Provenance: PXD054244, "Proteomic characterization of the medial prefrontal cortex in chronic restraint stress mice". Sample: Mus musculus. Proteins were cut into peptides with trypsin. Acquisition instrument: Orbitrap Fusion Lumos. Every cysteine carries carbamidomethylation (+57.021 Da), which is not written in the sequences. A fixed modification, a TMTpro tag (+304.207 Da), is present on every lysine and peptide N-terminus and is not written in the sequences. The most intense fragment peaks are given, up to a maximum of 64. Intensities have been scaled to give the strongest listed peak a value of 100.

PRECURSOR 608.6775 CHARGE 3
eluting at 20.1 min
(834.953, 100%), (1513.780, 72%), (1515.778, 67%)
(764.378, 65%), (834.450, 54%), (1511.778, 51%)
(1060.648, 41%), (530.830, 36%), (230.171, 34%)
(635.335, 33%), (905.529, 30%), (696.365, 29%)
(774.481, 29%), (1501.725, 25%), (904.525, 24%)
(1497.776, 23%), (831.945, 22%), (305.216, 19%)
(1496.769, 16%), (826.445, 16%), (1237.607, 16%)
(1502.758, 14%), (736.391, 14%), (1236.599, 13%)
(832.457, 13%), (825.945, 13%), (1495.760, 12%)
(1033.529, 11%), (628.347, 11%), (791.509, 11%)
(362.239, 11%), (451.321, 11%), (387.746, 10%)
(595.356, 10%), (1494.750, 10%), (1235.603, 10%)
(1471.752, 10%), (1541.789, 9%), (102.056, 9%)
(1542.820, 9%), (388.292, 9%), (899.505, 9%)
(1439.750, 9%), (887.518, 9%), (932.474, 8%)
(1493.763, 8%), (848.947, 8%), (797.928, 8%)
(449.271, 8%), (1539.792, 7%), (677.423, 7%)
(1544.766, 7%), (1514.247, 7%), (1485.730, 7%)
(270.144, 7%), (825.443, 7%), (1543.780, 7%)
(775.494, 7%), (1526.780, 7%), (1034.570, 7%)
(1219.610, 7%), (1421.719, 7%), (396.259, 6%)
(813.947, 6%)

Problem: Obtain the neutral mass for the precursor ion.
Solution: Result 1823.011 Da; calc: (m/z − 1.00728) × 3.

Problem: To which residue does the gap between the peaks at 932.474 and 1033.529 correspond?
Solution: The residue matching the gap of 101.055 is threonine (T), residue mass 101.048.

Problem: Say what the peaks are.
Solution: imm. E = 102.056; internal PAT = 270.144; whole tag = 305.216; b1 = 362.239; y4-NH3++ = 387.746; y4++ = 396.259; b2 = 449.271; y1 = 451.321; y7++ = 530.830; y8++ = 595.356; b4 = 635.335; y3-NH3 = 677.423; b5 = 764.378; y4-NH3 = 774.481; y4 = 791.509; b7 = 932.474; b8 = 1033.529; y7 = 1060.648

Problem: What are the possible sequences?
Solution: GSGEEPATPSRK
ID confidence: almost certain, 99%